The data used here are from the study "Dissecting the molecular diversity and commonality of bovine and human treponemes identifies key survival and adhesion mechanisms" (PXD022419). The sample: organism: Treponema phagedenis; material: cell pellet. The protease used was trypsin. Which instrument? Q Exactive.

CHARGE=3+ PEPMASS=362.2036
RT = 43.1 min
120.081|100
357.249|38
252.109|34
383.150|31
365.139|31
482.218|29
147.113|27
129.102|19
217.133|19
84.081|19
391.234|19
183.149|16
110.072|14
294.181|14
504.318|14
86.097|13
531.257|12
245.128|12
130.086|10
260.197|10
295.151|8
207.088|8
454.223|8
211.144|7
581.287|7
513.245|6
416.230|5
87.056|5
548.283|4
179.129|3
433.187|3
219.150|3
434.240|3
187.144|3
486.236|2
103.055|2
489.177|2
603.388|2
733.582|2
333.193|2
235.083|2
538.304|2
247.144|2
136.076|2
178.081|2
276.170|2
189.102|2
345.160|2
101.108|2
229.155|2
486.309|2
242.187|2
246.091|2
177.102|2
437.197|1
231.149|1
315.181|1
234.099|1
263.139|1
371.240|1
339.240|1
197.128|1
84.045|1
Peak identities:
84.081 imm. K-NH3
86.097 imm. L/I
87.056 imm. N
101.108 imm. K
110.072 imm. H
120.081 imm. F
129.102 y1-H2O
130.086 y1-NH3
147.113 y1
179.129 y3^2+
183.149 int PL-CO
211.144 int PL
217.133 int FP-CO
219.150 int VF-CO
234.099 b2-H2O
235.083 b2-NH3
242.187 y2-H2O
245.128 int FP
246.091 int NM
247.144 int VF
252.109 b2
260.197 y2
339.240 y3-H2O
345.160 int NMV
357.249 y3
365.139 b3-H2O
383.150 b3
454.223 a4
482.218 b4
486.309 y4-H2O
504.318 y4
581.287 b5
603.388 y5
Sequence: HNMVVFPLK - 99%
PTMs: none
Formula: C51H81N13O11S
Calculated monoisotopic mass: 1083.5899 Da
Cleavages seen: 7 of 8
Precursor neutral mass: 1083.589 Da
Residues whose order the peaks leave open: H1-N2
Likely also present: KGFTNFPFK, 3+, precursor 362.53. Ions: y2 294.181, b3 333.193, y3 391.234, b4 434.240, y4 538.304, b5 548.283